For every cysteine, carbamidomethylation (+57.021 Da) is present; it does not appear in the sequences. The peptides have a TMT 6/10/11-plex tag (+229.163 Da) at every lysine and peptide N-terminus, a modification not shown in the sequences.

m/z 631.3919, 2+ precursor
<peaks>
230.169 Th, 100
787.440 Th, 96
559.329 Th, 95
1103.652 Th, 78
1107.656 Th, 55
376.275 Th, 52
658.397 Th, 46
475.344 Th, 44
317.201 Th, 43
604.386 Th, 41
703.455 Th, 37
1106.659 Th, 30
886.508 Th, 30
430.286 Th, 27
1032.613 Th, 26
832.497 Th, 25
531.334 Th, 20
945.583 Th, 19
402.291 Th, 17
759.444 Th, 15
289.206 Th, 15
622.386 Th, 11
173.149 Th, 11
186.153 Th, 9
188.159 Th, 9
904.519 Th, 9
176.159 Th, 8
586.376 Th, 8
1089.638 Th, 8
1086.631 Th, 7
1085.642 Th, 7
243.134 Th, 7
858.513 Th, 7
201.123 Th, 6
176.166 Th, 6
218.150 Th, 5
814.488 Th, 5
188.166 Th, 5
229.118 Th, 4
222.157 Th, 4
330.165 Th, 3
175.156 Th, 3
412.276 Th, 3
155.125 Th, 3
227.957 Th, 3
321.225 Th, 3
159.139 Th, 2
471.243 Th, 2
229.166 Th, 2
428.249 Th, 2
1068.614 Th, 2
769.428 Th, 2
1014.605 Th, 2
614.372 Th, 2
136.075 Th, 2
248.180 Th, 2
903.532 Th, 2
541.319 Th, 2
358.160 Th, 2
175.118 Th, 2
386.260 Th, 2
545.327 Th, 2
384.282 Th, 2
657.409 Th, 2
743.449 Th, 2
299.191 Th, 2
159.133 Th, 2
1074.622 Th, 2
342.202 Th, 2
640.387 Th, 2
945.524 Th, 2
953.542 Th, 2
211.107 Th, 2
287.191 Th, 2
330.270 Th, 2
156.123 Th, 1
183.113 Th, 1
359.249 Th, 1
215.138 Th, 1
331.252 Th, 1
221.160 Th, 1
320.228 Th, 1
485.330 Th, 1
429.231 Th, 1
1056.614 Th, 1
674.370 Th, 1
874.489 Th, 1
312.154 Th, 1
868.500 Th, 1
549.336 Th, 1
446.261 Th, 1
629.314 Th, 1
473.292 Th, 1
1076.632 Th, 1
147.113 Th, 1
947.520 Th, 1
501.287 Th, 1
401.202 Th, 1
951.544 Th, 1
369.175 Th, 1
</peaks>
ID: SLEVEVK
Confidence in the match: high
Not ruled out: none
Modified residues: only the fixed ones; Elemental formula: C51[13C]8H102N10[15N]2O17; Calculated monoisotopic mass: 1260.7695 Da; Mass error: -0.2 ppm; Intensity explained: 69%; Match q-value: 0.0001; Protein: Paramyosin, long form (Prm, P35415); Residues: 715-721; Precursor neutral mass: 1260.769 Da; Residues whose order the peaks leave open: none
Explained peaks:
mz,ion
376.28,y1
475.34,y2
604.39,y3
703.46,y4
832.50,y5
945.58,y6
473.29,y6²⁺
317.20,b1
430.29,b2
559.33,b3
658.40,b4
787.44,b5
886.51,b6
359.25,y1-NH3
586.38,y3-H2O
814.49,y5-H2O
412.28,b2-H2O
541.32,b3-H2O
640.39,b4-H2O
769.43,b5-H2O
868.50,b6-H2O
289.21,a1
402.29,a2
531.33,a3
759.44,a5
858.51,a6
622.39,parent-H2O²⁺
201.12,int EV-CO
211.11,int EV-H2O
215.14,int LE-CO
229.12,int EV
243.13,int LE
342.20,int LEV
358.16,int EVE
471.24,int LEVE
230.17,cleaved tag

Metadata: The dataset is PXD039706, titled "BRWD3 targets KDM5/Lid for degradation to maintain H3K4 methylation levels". The material is from Drosophila melanogaster. Recorded for this sample: material: embryos; time: 18-24 h after egg laying; extract: anti-HA immunoprecipitation; mixed conditions: BRWD3-HA IP and Oregon-R control IP, 3 replicates each. Digested with trypsin. Measured on Orbitrap Fusion (HCD).